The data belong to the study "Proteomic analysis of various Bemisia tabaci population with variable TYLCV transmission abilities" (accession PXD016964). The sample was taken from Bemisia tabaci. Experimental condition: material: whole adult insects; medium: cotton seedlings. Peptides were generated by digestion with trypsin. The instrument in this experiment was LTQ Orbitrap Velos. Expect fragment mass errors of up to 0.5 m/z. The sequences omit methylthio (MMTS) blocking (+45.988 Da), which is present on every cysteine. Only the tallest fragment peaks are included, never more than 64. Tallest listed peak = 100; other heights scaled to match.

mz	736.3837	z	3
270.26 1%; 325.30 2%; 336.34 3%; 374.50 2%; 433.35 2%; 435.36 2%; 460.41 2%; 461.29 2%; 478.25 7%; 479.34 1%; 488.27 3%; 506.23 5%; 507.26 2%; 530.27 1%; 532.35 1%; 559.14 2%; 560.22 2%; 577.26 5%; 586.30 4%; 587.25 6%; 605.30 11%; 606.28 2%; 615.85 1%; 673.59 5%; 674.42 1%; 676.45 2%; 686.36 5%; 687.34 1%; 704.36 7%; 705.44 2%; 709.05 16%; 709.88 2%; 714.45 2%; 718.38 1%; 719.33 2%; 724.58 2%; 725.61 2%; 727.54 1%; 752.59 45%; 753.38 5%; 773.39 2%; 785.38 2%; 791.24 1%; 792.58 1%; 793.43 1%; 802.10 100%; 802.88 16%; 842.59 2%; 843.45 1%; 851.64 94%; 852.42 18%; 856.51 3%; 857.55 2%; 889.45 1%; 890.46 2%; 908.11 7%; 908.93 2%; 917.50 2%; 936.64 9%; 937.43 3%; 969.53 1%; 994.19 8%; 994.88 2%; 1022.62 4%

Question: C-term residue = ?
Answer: K (lysine).

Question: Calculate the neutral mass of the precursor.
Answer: Applying (m/z − 1.00728) × 3 yields 2206.129 Da.

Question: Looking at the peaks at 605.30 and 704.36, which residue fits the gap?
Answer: The residue matching the gap of 99.06 is valine (V), residue mass 99.07.

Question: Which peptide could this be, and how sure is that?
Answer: YGDGLVVSADNFIAAKPDVQK, 99%

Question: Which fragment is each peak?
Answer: 478.25 (a5+) | 488.27 (b5-H2O+) | 506.23 (b5+) | 507.26 (b5+ iso1) | 577.26 (a6+) | 586.30 (y5+) | 587.25 (b6-H2O+) | 605.30 (b6+) | 606.28 (b6+ iso1) | 673.59 (y12++) | 686.36 (b7-H2O+) | 687.34 (b7-H2O+ iso1) | 704.36 (b7+) | 705.44 (b7+ iso1) | 709.05 (y13++) | 752.59 (y14++) | 802.10 (y15++) | 851.64 (y16++) | 856.51 (y8+) | 857.55 (y8+ iso1) | 908.11 (y17++) | 917.50 (b18++) | 936.64 (y18++) | 994.19 (y19++)

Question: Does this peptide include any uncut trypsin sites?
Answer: Zero missed sites.

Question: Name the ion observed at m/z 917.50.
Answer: It is b18++ at m/z 917.50: the first 18 residues (YGDGLVVSADNFIAAKPD), charge 2+.